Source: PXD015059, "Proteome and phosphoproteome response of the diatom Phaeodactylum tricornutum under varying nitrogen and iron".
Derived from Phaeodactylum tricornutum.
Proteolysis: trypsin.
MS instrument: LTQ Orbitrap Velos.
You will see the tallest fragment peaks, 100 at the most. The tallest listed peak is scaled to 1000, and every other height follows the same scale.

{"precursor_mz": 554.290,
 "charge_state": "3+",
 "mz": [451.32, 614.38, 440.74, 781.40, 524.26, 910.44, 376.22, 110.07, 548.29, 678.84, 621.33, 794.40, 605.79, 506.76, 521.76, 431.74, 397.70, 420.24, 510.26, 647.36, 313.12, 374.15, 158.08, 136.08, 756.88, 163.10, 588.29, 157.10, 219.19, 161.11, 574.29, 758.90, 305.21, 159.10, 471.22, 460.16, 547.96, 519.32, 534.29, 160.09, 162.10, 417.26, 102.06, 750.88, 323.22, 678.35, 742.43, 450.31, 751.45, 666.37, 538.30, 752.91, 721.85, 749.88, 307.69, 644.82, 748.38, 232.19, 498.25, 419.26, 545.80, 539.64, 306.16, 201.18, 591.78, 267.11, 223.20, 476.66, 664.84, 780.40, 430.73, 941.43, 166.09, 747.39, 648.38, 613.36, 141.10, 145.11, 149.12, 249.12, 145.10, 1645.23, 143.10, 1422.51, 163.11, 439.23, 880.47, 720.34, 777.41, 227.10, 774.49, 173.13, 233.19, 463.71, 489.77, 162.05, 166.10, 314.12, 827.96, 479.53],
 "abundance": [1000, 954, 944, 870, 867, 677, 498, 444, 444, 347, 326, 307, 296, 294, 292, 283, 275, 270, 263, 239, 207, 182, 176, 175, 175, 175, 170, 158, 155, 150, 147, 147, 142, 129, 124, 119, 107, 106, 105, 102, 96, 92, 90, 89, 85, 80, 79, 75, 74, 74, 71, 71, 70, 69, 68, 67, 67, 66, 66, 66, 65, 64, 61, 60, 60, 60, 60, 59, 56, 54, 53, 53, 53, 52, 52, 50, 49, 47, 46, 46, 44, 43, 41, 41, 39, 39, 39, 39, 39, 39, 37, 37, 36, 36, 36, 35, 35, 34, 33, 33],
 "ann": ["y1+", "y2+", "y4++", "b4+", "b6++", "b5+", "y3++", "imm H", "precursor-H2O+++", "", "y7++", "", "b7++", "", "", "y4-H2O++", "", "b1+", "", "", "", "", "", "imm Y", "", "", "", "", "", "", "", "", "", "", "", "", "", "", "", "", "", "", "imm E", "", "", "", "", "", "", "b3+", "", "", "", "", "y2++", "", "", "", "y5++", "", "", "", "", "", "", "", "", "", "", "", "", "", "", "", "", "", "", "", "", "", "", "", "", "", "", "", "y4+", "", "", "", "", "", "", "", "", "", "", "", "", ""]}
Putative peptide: (itraq8)-DVFDEHYK(itraq8) (confidence 0.90)
Mods: an iTRAQ 8-plex tag on the N-terminus and an iTRAQ 8-plex tag on K8; Calculated mass: 1659.8718 Da; Bonds covered: 6 of 7; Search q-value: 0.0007; From protein: Isocitrate dehydrogenase [NAD(+)] 1, mitochondrial (IDH1, B7G620); Species: Phaeodactylum tricornutum; Stretches of unproven order: V2-F3